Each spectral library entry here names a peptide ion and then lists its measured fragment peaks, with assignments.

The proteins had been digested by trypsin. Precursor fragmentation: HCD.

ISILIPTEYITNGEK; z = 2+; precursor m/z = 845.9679
120.081	9	?
127.952	3	?
136.076	7	immonium Y
147.113	5	y1
171.113	4	?
173.129	7	a2
175.119	11	?
183.113	4	b2-H2O
199.181	12	int(IL-CO)
201.124	19	b2
227.176	16	int(IL)
228.134	4	?
235.082	4	?
252.109	6	?
260.197	4	?
269.186	5	?
274.188	17	?
296.197	51	b3-H2O
310.140	4	int(PTE-H2O)
314.208	59	b3
328.151	6	int(PTE)
340.257	4	int(ILI)
382.269	6	?
399.297	16	a4
409.281	18	b4-H2O
427.292	37	b4
447.220	8	y4
469.184	4	?
486.210	13	?
491.214	11	int(PTEY)
512.381	3	?
514.205	8	?
531.239	3	y5-NH3
548.269	19	y5
576.290	8	?
589.354	4	?
604.298	7	int(PTEYI)
633.275	5	?
646.331	21	?
661.269	4	?
661.367	8	?
720.369	6	?
823.916	4	?
824.414	13	y7
840.074	5	?
880.942	13	?
937.482	18	?
937.985	24	?
953.450	4	y8
1011.018	17	?
1011.516	24	?
1054.509	5	y9
1079.549	5	?
1100.536	8	?
1133.551	6	y10-H2O
1134.536	11	y10-NH3
1151.558	100	y10
1198.603	4	?
1228.626	3	?
1264.646	12	y11
1375.721	4	?
1376.695	3	?
1377.728	4	y12
1378.730	4	y12 M+1
Estimated probability: 99%

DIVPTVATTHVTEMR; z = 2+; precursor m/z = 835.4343
120.081	19	?
126.055	9	?
129.103	9	?
133.043	8	?
136.076	8	?
138.055	7	?
144.066	6	?
147.113	6	?
171.113	13	int(VA)
173.129	5	?
175.119	19	y1
181.097	17	int(PT-H2O)
183.114	6	?
183.150	18	?
185.129	5	?
186.076	6	?
199.108	18	int(PT)
201.105	5	?
201.123	91	a2
204.087	8	?
204.135	8	?
211.145	11	?
229.118	90	b2
229.140	7	?
280.165	26	int(VPT-H2O)
290.081	11	?
298.176	12	int(VPT)
306.159	21	y2
328.187	8	b3
369.213	10	int(PTVA)
371.175	10	?
387.134	5	?
389.215	7	?
403.166	14	?
430.231	9	?
500.218	23	?
523.256	7	y9++
536.247	13	y4
572.793	8	y10++
585.309	7	?
623.316	6	y11++
628.818	5	?
629.313	5	?
635.320	11	y5
653.838	6	?
662.839	8	y12-H2O++
663.342	9	y12-H2O++ M+1
671.844	75	y12++
721.374	8	y13++
772.382	23	y6
807.422	6	?
846.433	6	?
873.433	22	y7
958.484	13	?
974.475	29	y8
1045.511	45	y9
1056.566	40	?
1144.578	16	y10
1245.636	15	y11
1255.649	5	?
1298.682	9	?
1325.667	5	?
1342.681	100	y12
1459.721	11	?
Estimated probability: 99%

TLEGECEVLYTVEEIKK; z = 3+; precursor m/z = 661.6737
142.123	4	?
143.118	4	?
147.113	6	y1
159.077	5	int(EG-CO)
169.061	4	int(EG-H2O)
173.129	4	int(TV-CO)
175.119	6	?
185.165	3	?
187.072	7	int(EG)
187.144	100	a2
197.129	5	b2-H2O
201.124	9	int(TV)
215.049	3	int(EC-H2O)
215.139	23	b2
221.129	21	?
229.118	7	int(EV)
233.059	11	int(EC)
243.134	4	int(LE)
249.124	8	?
259.092	5	int(EE)
265.118	3	int(YT)
275.208	9	y2
290.081	5	int(GEC)
298.104	6	int(EGE-H2O)
316.116	3	int(EGE)
317.193	8	?
332.128	7	int(CEV)
358.168	3	?
362.103	3	int(ECE)
364.150	21	?
388.292	5	y3
401.113	11	?
419.125	7	int(EGEC)
459.209	6	int(TVEE)
476.263	7	?
517.335	5	y4
530.157	10	?
533.270	7	?
548.167	5	?
591.287	4	?
618.773	3	?
622.271	4	?
629.224	5	?
646.366	15	?
647.237	5	?
653.858	6	?
704.374	5	?
712.406	3	?
735.357	4	?
745.428	26	?
762.297	3	b7
817.461	7	?
844.490	9	?
845.494	13	?
846.495	28	y7
884.943	4	y15++
958.576	5	?
1009.557	35	y8
1072.598	5	?
1073.607	12	?
1083.579	3	?
1122.642	25	y9
1221.708	7	y10
1453.764	4	y12
Estimated probability: 99%

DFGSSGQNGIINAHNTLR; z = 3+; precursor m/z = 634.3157
136.076	14	?
145.061	4	int(GS)
147.113	8	?
149.075	7	?
157.134	9	?
169.098	4	?
172.074	6	int(NG)
175.087	14	?
175.120	18	y1
185.165	7	?
186.088	5	int(GQ)
190.087	6	?
201.124	8	?
207.113	5	?
214.083	5	?
215.140	4	int(TL)
217.098	7	?
223.156	4	?
225.098	4	?
229.119	6	?
235.108	100	a2
244.166	7	?
251.150	6	?
263.103	24	b2
279.135	8	?
285.157	8	int(NGI)
288.204	11	y2
292.078	6	?
320.125	12	b3
389.253	5	y3
413.217	5	y7++
417.249	5	?
469.763	6	y8++
503.296	14	y4
516.318	6	?
518.246	5	?
521.269	8	?
554.816	6	y10++
611.839	8	y11++
640.354	21	y5
645.358	9	?
650.315	5	?
680.405	7	?
704.377	7	y13++
708.359	5	?
711.391	18	y6
729.385	5	?
747.889	4	y14++
797.382	10	?
808.428	5	?
811.408	4	y16-NH3++
819.921	9	y16++
825.435	39	y7
847.434	13	?
894.474	4	?
925.443	7	?
938.518	41	y8
958.474	6	?
975.486	14	?
1038.511	5	?
1051.599	5	y9
1108.622	15	y10
1153.553	4	?
1222.670	12	y11
Estimated probability: 99%

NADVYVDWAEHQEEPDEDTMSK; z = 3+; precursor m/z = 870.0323
185.092	19	?
186.088	100	b2
187.108	9	?
203.103	21	?
213.088	9	?
215.140	11	?
234.145	28	y2
235.145	14	?
243.135	15	?
272.172	70	?
277.119	15	?
284.087	13	b3-NH3
298.176	34	?
301.115	67	b3
365.186	13	y3
378.166	28	int(DVY)
383.157	8	b4-NH3
400.182	23	b4
401.219	23	?
445.228	9	?
457.157	14	int(PDED)
466.236	27	y4
514.298	12	?
524.219	9	?
581.264	10	y5
613.367	25	?
710.304	17	y6
723.804	11	?
728.398	20	?
823.347	9	y14++
823.851	10	y14++ M+1
842.491	49	?
847.900	11	?
875.460	17	?
916.374	23	y15++
922.382	54	y8
973.890	18	y16++
974.391	27	y16++ M+1
976.509	37	?
1023.427	17	y17++
1025.408	12	?
1051.436	11	y9
1104.968	19	y18++
1105.451	29	?
1106.573	18	?
1107.562	9	?
1124.468	14	?
1180.443	18	?
1181.469	10	?
1206.611	30	?
1212.504	12	?
1213.006	20	?
1287.524	18	?
1291.496	12	y11-NH3
1293.641	44	?
1308.529	11	y11
1387.623	12	?
1405.658	10	?
1422.680	33	?
1423.677	38	?
1445.596	20	y12
1501.634	12	?
1535.766	10	?
1574.617	9	y13
Estimated probability: 99%

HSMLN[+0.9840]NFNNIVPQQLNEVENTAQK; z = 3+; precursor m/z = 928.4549
197.129	6	int(VP)
198.125	6	int(PQ-CO)
214.155	13	int(QL-CO)
225.099	11	b2
226.119	33	int(PQ)
242.150	8	int(QL)
258.145	9	y2-NH3
262.119	6	int(NF)
275.172	8	y2
326.174	6	?
346.210	8	y3
354.178	36	int(PQQ)
356.139	7	b3
412.221	9	?
447.255	8	y4
467.265	13	int(PQQL)
469.222	17	b4
480.208	6	b8++
525.308	9	?
528.223	7	b9-H2O++
528.714	13	b9-NH3++
537.228	41	b9++
561.303	11	y5
584.248	15	b5
593.769	19	b10++
617.362	12	?
690.343	29	y6
692.346	8	y12-H2O++
693.325	6	?
698.293	26	b6
710.343	11	int(PQQLNE)
741.372	11	y13-NH3++
749.879	44	y13++
789.411	18	y7
799.406	7	y14++
809.424	9	?
845.364	15	b7
918.453	11	y8
919.993	9	?
938.466	7	?
959.404	18	b8
985.533	52	?
1032.495	26	y9
1056.428	12	b9-NH3
1073.446	64	b9
1114.574	20	?
1145.580	20	y10
1158.535	8	a10
1159.539	8	a10 M+1
1169.504	7	b10-NH3
1170.523	6	?
1186.532	43	b10
1227.662	10	?
1256.611	7	y11-NH3
1257.610	14	a11
1268.584	16	b11-NH3
1273.642	16	y11
1285.603	59	b11
1314.693	41	?
1427.771	7	?
1481.724	13	y13-NH3
1498.750	100	y13
1597.819	7	y14
1615.867	14	?
Estimated probability: 95%
Alternative assignments: HSMLNN[+0.9840]FNNIVPQQLNEVENTAQK [5%]